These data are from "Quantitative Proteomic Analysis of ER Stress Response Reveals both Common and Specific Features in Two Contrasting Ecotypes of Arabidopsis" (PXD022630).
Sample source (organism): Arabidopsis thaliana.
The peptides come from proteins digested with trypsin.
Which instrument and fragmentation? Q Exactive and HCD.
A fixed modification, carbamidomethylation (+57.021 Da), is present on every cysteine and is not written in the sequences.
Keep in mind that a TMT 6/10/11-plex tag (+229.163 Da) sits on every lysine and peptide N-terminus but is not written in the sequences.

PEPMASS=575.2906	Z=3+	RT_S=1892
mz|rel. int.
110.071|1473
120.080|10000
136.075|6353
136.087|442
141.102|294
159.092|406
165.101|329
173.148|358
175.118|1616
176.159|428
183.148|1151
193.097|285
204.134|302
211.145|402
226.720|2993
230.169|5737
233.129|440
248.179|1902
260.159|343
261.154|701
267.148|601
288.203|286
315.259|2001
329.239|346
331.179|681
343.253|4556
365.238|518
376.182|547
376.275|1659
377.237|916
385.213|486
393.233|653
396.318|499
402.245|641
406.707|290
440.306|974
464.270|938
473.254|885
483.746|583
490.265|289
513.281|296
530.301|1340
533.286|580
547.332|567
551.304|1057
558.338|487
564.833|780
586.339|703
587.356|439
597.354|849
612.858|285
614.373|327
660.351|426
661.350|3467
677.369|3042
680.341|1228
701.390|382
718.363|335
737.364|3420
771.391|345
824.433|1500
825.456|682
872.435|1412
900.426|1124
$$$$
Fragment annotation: 120.080 (immonium F) | 136.075 (immonium Y) | 230.169 (intact tag) | 737.364 (b5) | 677.369 (y5) | 175.118 (y1) | 824.433 (y6) | 872.435 (a6) | 530.301 (y4) | 680.341 (b4) | 900.426 (b6) | 551.304 (b3) | 464.270 (b2) | 393.233 (b1) | 402.245 (y3) | 533.286 (b3-18) | 365.238 (a1) | 385.213 (y3-17) | 660.351 (y5-17) | 513.281 (y4-17) | 288.203 (y2)
Peptide: YASEGYFFQNIR (confidence 99%)
Mods: only the fixed ones
Monoisotopic mass: 1722.8569 Da
Error: -4.0 ppm
Bond coverage: 11 of 11
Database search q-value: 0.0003
Residues whose order the peaks leave open: none